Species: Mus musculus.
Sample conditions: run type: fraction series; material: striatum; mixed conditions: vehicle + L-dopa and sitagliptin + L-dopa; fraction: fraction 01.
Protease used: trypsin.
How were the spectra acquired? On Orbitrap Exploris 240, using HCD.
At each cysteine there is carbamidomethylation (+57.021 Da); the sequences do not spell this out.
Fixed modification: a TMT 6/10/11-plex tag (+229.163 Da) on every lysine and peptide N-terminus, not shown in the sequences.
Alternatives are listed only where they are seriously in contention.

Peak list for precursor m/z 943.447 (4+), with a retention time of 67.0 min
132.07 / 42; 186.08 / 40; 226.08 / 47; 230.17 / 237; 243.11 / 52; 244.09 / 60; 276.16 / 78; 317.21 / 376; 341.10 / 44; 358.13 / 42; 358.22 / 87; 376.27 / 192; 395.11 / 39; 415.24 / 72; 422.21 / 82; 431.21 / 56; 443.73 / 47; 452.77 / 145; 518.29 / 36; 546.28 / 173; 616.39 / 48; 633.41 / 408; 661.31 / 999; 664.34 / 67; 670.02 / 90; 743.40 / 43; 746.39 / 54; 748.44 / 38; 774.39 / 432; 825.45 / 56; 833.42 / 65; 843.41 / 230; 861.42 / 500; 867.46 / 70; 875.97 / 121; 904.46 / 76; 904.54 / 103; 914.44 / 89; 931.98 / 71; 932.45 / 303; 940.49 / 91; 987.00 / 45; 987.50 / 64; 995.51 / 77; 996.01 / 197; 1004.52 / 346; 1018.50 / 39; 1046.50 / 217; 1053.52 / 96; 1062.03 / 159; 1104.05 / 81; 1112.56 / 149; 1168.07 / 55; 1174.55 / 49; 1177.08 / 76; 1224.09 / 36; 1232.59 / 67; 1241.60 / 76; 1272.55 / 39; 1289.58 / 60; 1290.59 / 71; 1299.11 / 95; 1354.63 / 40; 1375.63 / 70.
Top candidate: QGMDLSANQDEETDQETFQLEIDRDTRK - almost certain
Formula: C150[13C]8H254N42[15N]2O60S | Calculated monoisotopic mass: 3769.8107 Da | Explained intensity: 91% | Organism: Mus musculus | Neutral mass: 3769.759 Da
Fragment ions: 186.08 -> int. AN, 230.17 -> tag ion, 243.11 -> int. NQ, 244.09 -> int. QD, 317.21 -> y3++, 358.13 -> int. NQD, 358.22 -> b1, 376.27 -> y1, 415.24 -> b2, 452.77 -> y5++, 518.29 -> a3, 546.28 -> b3, 616.39 -> y3-NH3, 633.41 -> y3, 661.31 -> b4, 670.02 -> y14+++, 743.40 -> y10-NH3++, 746.39 -> a5, 748.44 -> y4, 774.39 -> b5, 825.45 -> y11++, 833.42 -> a6, 843.41 -> b6-H2O, 861.42 -> b6, 867.46 -> y12-NH3++, 875.97 -> y12++, 904.46 -> a7, 904.54 -> y5, 914.44 -> b7-H2O, 931.98 -> y13-NH3++, 932.45 -> b7, 940.49 -> y13++, 995.51 -> y14-H2O++, 996.01 -> y14-NH3++, 1004.52 -> y14++, 1018.50 -> a8, 1046.50 -> b8, 1053.52 -> y15-NH3++, 1062.03 -> y15++, 1104.05 -> y16-NH3++, 1112.56 -> y16++, 1168.07 -> y17-H2O++, 1174.55 -> b9, 1177.08 -> y17++, 1232.59 -> y18-H2O++, 1241.60 -> y18++, 1272.55 -> b10-NH3, 1289.58 -> b10, 1290.59 -> y19-NH3++, 1299.11 -> y19++, 1354.63 -> y20-NH3++